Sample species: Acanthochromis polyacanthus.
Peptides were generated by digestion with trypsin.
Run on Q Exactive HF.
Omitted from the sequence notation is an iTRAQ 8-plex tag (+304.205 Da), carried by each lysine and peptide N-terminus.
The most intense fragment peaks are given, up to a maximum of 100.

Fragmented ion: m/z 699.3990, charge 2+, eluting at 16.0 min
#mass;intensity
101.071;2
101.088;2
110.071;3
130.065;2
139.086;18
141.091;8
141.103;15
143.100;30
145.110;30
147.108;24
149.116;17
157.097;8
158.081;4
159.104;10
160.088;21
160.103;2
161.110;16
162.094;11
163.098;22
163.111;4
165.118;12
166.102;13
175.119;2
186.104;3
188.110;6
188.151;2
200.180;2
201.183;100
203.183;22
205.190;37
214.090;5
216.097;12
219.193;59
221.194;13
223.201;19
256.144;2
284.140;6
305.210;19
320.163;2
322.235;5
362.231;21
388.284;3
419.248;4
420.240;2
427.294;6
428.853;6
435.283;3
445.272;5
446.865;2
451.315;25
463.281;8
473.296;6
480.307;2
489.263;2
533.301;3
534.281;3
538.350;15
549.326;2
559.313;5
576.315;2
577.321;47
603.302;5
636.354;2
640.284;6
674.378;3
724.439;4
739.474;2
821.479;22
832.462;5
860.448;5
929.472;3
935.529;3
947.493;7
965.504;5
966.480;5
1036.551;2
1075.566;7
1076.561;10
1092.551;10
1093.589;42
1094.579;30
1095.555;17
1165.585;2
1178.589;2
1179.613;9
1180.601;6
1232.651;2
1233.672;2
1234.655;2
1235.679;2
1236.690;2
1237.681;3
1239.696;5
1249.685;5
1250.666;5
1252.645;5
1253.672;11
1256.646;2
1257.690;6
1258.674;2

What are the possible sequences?
GTNPWSK
Conf.: very strong, 99%
Not ruled out: -

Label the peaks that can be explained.
577.321 b3, 451.315 y1, 821.479 y4, 362.231 b1, 305.210 tag ion, 538.350 y2, 463.281 b2, 947.493 b6, 445.272 b2-H2O, 832.462 a5, 559.313 b3-H2O, 860.448 b5, 724.439 y3, 674.378 b4, 435.283 a2, 929.472 b6-H2O, 935.529 y5, 549.326 a3

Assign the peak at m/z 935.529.
Identity of m/z 935.529: y5 - the last 5 residues (NPWSK), charge 1+.

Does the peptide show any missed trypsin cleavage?
Zero.

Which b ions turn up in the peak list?
b1, b2, b3, b4, b5 and b6.

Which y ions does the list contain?
y1, y2, y3, y4 and y5.